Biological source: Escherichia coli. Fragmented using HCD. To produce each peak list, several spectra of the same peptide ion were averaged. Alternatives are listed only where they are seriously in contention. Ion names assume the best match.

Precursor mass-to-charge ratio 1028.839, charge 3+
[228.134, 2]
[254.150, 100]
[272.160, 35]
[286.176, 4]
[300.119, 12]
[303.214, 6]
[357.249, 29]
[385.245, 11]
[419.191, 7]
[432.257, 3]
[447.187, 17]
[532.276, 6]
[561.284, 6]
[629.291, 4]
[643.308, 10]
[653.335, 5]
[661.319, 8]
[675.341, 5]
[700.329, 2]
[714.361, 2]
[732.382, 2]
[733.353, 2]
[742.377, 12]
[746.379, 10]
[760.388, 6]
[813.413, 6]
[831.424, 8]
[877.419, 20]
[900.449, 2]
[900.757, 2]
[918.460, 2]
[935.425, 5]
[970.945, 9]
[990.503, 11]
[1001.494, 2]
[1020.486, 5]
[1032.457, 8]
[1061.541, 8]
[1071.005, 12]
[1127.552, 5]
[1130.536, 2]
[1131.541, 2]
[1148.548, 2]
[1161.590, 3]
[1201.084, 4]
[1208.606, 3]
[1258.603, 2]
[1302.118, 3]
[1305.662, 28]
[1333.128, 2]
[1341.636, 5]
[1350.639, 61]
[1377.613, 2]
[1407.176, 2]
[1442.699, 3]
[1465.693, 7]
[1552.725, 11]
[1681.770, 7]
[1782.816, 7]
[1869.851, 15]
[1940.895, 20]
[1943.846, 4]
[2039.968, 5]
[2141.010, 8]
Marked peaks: [(254.15, "b3-H2O"), (1350.64, "y24++"), (272.16, "b3"), (357.25, "a4"), (1305.66, "y11"), (877.42, "y7"), (1940.90, "y17"), (447.19, "internal-PSDF"), (1869.85, "y16"), (1071.01, "y19++"), (300.12, "internal-PSD"), (1552.73, "y13"), (385.25, "b4"), (990.50, "y8"), (746.38, "y6"), (970.95, "y17++"), (2141.01, "y19"), (661.32, "internal-PSDFIT"), (831.42, "b8"), (1061.54, "y9"), (1465.69, "y12"), (1782.82, "y15"), (1681.77, "y14"), (813.41, "b8-H2O"), (303.21, "y2"), (675.34, "y5"), (1127.55, "y20++"), (935.43, "y16++"), (2039.97, "y18"), (1341.64, "y24-H2O++"), (1020.49, "y18++"), (653.34, "y11++"), (1201.08, "y21++"), (286.18, "internal-TAI"), (1302.12, "y23++"), (432.26, "y3"), (1442.70, "y26++"), (1208.61, "y10"), (1258.60, "y22++"), (733.35, "y12++"), (1407.18, "y25++")]
Putative peptide: VTAIPSDFITVASTESC(+57.02)PFAIMANEEKR - 99%
PTMs: carbamidomethylation on C17 | Source protein: GMP synthase [glutamine-hydrolyzing] (guaA, P04079) | Organism: Escherichia coli | Residues the ladder does not order: V1-T2, N24-E25, K27-R28